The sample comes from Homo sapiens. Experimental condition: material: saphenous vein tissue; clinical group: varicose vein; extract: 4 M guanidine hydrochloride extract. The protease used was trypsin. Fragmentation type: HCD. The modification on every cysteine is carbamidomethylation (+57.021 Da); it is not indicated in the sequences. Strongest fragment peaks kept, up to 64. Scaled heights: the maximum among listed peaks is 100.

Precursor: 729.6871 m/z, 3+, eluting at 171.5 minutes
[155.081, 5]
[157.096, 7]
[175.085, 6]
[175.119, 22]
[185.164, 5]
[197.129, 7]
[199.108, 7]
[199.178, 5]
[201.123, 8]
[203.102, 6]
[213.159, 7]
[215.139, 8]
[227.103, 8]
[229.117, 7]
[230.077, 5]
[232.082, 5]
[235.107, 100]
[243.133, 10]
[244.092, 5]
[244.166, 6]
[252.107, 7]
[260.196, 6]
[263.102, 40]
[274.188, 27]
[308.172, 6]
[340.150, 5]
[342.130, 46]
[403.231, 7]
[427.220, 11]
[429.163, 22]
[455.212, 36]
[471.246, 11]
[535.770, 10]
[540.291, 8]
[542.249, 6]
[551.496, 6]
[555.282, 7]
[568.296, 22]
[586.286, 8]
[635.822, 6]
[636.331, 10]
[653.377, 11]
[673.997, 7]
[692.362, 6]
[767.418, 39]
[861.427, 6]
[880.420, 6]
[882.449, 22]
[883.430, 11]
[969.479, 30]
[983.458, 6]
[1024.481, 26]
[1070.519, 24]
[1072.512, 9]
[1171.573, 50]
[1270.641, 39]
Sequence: DFSPEDIIVTTSN[Deamidated]NHIEVR
Estimated confidence: probable
Precursor mass error: -4.4 ppm
Share of listed intensity explained: 77%
Backbone bonds with an ion: 12 of 18
From protein: Heat shock protein beta-7 (HSPB7, Q9UBY9)
Position in protein: 90-108
Measured neutral mass: 2186.039 Da
Order not fixed by the main ion series: D1-F2, S3-I7, H15-I16
Interpreted peaks:
175.119 y1
274.188 y2
403.231 y3
653.377 y5
767.418 y6
882.449 y7
969.479 y8
1070.519 y9
535.770 y9++
1171.573 y10
586.286 y10++
1270.641 y11
635.822 y11++
692.362 y12++
263.102 b2
235.107 a2
185.164 int. IV-CO
199.108 int. PE-CO
201.123 int. VT
203.102 int. TT
213.159 int. IV
215.139 int. IE-CO
227.103 int. PE
229.117 int. DI
230.077 int. N[Deamidated]N
243.133 int. IE
342.130 int. PED
429.163 int. SPED
455.212 int. PEDI
471.246 int. EDII
568.296 int. PEDII